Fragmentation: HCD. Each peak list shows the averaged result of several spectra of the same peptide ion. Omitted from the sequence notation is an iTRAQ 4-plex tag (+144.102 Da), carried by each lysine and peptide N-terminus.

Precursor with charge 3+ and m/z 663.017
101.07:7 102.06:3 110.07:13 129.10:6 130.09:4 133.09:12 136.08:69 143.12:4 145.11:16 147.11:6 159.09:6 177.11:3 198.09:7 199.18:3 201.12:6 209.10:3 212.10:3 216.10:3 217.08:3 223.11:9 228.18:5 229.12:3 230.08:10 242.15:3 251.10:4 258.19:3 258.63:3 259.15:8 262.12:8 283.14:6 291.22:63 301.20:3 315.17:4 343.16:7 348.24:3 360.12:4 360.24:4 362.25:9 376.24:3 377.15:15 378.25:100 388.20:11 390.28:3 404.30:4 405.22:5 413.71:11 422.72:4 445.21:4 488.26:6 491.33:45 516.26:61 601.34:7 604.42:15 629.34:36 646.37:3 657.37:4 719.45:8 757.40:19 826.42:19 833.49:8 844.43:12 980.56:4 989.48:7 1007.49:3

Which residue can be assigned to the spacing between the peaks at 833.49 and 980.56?
Observed difference: 147.07. Matching residue: phenylalanine (F). Residue mass: 147.07.

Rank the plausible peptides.
NEQIQSYFNDLISK (99%)

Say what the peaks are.
101.07 Imm-Q
102.06 Imm-E
136.08 Imm-Y
145.11 cleaved tag
198.09 int. QS-H2O
201.12 int. IS
216.10 int. QS
223.11 int. SY-CO
229.12 int. DL
230.08 int. ND
242.15 int. QI
251.10 int. SY
259.15 b(1)
262.12 int. FN
291.22 y(1)
343.16 int. NDL
360.24 y(2)-H2O
377.15 int. FND
378.25 y(2)
388.20 b(2)
488.26 a(3)
491.33 y(3)
516.26 b(3)
601.34 a(4)
604.42 y(4)
629.34 b(4)
719.45 y(5)
757.40 b(5)
826.42 b(6)-H2O
833.49 y(6)
844.43 b(6)
980.56 y(7)
989.48 b(7)-H2O
1007.49 b(7)

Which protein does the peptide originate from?
ATPase ASNA1 homolog (PFD0725c, Q8I1T8), residues 298 to 311.

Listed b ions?
b1, b2, b3, b4, b5, b6 and b7.

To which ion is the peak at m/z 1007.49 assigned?
The signal at m/z 1007.49 corresponds to b(7), namely the first 7 residues (NEQIQSY), charge 1+.